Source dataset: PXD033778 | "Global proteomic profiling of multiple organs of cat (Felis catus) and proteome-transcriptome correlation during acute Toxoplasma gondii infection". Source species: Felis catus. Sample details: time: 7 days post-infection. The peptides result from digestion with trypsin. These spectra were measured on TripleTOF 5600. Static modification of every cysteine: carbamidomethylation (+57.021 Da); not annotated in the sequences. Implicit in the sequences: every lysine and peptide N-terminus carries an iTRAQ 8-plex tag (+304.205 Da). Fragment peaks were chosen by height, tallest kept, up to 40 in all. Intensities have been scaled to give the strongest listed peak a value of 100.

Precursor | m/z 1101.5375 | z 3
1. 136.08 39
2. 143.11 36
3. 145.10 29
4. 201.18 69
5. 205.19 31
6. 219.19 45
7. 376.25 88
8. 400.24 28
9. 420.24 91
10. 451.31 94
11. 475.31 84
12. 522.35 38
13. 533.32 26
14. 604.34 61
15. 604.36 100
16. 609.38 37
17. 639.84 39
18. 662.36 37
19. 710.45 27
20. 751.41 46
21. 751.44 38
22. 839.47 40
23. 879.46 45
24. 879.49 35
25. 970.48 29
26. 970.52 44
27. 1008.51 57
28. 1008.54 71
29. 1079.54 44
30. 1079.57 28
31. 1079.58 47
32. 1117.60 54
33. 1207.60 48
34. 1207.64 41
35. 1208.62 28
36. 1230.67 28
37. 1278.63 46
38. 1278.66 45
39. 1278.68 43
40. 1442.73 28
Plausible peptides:
1. DLEFTIYDDDDVSPFLEGLEERPQR, probability 60%
2. none of these, probability 40%
Ions assigned:
1. 136.08 39 imm Y
2. 143.11 36 unassigned
3. 145.10 29 unassigned
4. 201.18 69 unassigned
5. 205.19 31 unassigned
6. 219.19 45 unassigned
7. 376.25 88 unassigned
8. 400.24 28 unassigned
9. 420.24 91 b1
10. 451.31 94 unassigned
11. 475.31 84 unassigned
12. 522.35 38 unassigned
13. 533.32 26 b2
14. 604.34 61 unassigned
15. 604.36 100 unassigned
16. 609.38 37 unassigned
17. 639.84 39 unassigned
18. 662.36 37 b3
19. 710.45 27 unassigned
20. 751.41 46 unassigned
21. 751.44 38 unassigned
22. 839.47 40 unassigned
23. 879.46 45 unassigned
24. 879.49 35 unassigned
25. 970.48 29 unassigned
26. 970.52 44 unassigned
27. 1008.51 57 unassigned
28. 1008.54 71 unassigned
29. 1079.54 44 unassigned
30. 1079.57 28 unassigned
31. 1079.58 47 unassigned
32. 1117.60 54 unassigned
33. 1207.60 48 unassigned
34. 1207.64 41 unassigned
35. 1208.62 28 y10-H2O
36. 1230.67 28 unassigned
37. 1278.63 46 unassigned
38. 1278.66 45 unassigned
39. 1278.68 43 unassigned
40. 1442.73 28 unassigned